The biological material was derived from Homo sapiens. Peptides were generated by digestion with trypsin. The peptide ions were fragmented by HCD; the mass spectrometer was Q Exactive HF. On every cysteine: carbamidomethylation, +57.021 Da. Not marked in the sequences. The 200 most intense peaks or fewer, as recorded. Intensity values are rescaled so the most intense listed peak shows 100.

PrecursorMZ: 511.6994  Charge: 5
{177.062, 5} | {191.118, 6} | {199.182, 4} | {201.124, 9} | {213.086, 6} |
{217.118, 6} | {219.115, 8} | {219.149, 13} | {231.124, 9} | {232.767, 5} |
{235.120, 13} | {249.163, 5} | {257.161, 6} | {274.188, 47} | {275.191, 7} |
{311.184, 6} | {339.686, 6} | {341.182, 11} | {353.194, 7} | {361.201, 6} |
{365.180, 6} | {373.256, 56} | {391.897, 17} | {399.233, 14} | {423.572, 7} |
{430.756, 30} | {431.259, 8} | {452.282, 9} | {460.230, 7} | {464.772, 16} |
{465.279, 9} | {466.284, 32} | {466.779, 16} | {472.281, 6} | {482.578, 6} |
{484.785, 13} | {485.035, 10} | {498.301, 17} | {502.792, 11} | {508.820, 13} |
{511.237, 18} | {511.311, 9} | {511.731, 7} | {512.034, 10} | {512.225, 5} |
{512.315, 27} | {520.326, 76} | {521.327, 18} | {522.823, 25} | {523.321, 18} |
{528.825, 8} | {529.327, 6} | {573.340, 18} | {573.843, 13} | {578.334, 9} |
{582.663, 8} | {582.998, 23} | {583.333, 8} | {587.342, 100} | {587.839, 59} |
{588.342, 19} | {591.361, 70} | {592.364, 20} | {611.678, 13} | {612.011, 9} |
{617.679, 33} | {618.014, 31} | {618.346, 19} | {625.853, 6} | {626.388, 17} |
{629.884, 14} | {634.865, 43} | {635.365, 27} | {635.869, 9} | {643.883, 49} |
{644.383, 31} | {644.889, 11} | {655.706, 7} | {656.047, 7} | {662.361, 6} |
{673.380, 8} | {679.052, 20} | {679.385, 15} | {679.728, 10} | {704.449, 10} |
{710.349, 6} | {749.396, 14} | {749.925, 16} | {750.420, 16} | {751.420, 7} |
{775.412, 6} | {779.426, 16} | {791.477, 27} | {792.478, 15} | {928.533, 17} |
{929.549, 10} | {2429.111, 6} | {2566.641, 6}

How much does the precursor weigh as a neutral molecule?
That works out to 2553.461 Da: (m/z − 1.00728) × 5.

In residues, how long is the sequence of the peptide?
A total of 22 residues.

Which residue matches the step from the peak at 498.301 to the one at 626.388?
Spacing 128.087 -> lysine (K), residue mass 128.095.

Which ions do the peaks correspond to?
587.34 [b(10)++], 520.33 [y(4)], 591.36 [y(5)], 587.84 [b(10)++ isotope], 373.26 [y(3)], 643.88 [b(11)++], 274.19 [y(2)], 634.87 [y(11)++], 617.68 [b(16)+++], 466.28 [b(8)++], 618.01 [b(16)+++ isotope], 644.38 [b(11)++ isotope], 430.76 [b(7)++], 635.37 [y(11)++ isotope], 791.48 [y(7)], 522.82 [b(9)++], 679.05 [b(18)+++], 592.36 [y(5) isotope], 618.35 [b(16)+++ 2nd isotope], 588.34 [b(10)++ 2nd isotope], 521.33 [y(4) isotope], 523.32 [b(9)++ isotope], 626.39 [b(5)], 928.53 [y(8)], 391.90 [b(10)+++], 498.30 [b(4)], 750.42 [b(13)++ isotope], 749.93 [b(13)++], 464.77 [y(8)++], 679.39 [b(18)+++ isotope], 792.48 [y(7) isotope], 399.23 [b(3)], 235.12 [internal-PH], 644.89 [b(11)++ 2nd isotope], 341.18 [internal-PDK], 704.45 [y(6)], 635.87 [y(11)++ 2nd isotope], 201.12 [internal-SL], 578.33 [b(10)-H2O++], 219.12 [internal-AF], 528.83 [y(9)++], 431.26 [b(7)++ isotope], 423.57 [y(11)+++], 353.19 [internal-KHS], 275.19 [y(2) isotope], 257.16 [y(2)-NH3], 191.12 [b(3)-H2O++], 311.18 [b(8)+++], 625.85 [y(11)-H2O++], 213.09 [internal-PD], 529.33 [y(9)++ isotope]

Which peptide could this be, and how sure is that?
1. RLEVKPHALELPDKHSLAFVVR (prob. 0.99)

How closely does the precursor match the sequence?
The m/z calculates to 511.6981, so the error is +2.4 ppm.

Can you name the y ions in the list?
y2, y3, y4, y5, y6, y7, y8, y9 and y11.

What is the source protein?
Ribosomal protein uL30-like (RPL7L1, Q6DKI1), residues 80 to 101.

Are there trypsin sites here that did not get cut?
2 skipped, after R1 and K14.